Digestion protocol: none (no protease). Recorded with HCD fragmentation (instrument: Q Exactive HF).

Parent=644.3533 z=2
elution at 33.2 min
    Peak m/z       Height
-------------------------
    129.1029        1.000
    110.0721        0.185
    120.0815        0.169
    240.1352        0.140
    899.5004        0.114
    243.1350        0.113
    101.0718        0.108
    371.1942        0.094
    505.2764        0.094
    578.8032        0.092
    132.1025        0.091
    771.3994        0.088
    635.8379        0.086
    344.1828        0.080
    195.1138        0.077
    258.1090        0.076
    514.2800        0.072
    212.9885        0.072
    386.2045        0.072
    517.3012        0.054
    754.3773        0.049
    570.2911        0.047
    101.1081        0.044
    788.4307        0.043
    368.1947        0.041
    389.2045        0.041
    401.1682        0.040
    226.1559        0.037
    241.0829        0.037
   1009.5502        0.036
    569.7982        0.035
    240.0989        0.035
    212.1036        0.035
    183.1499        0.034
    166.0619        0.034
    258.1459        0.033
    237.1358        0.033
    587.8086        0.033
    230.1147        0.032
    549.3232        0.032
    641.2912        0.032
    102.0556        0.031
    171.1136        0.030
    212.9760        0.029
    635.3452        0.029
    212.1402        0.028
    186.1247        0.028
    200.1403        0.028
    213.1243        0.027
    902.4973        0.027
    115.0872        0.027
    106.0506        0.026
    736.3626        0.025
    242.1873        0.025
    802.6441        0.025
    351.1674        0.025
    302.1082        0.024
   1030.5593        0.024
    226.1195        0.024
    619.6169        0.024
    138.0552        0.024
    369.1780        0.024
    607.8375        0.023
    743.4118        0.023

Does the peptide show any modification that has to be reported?
No, nothing to report.

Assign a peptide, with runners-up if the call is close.
KEQTGNLKQEL
Estimated confidence: 99%
Not ruled out: none

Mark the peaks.
101.0718 (immonium Q) | 101.1081 (a_1) | 102.0556 (immonium E) | 132.1025 (y_1) | 240.1352 (b_2-H2O) | 243.1350 (y_2-H2O) | 258.1459 (b_2) | 368.1947 (b_3-H2O) | 369.1780 (b_3-NH3) | 371.1942 (y_3-H2O) | 386.2045 (b_3) | 389.2045 (y_3) | 505.2764 (b_9-H2O++) | 514.2800 (b_9++) | 517.3012 (y_4) | 569.7982 (b_10-H2O++) | 570.2911 (b_10-NH3++) | 578.8032 (b_10++) | 635.3452 (prec-H2O++) | 635.8379 (prec-NH3++) | 641.2912 (b_6-NH3) | 743.4118 (a_7) | 754.3773 (b_7-NH3) | 771.3994 (b_7) | 899.5004 (b_8) | 902.4973 (y_8) | 1009.5502 (b_9-H2O) | 1030.5593 (y_9)

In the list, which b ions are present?
b2, b3, b7, b8, b9 and b10.

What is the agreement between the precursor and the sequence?
The m/z calculates to 644.3488, so the error is +7.0 ppm.

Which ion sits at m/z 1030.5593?
At m/z 1030.5593: y_9, corresponding to the last 9 residues (QTGNLKQEL), charge 1+.

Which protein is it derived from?
ATP-dependent RNA helicase DDX24 (DDX24, Q9GZR7), residues 363 to 373.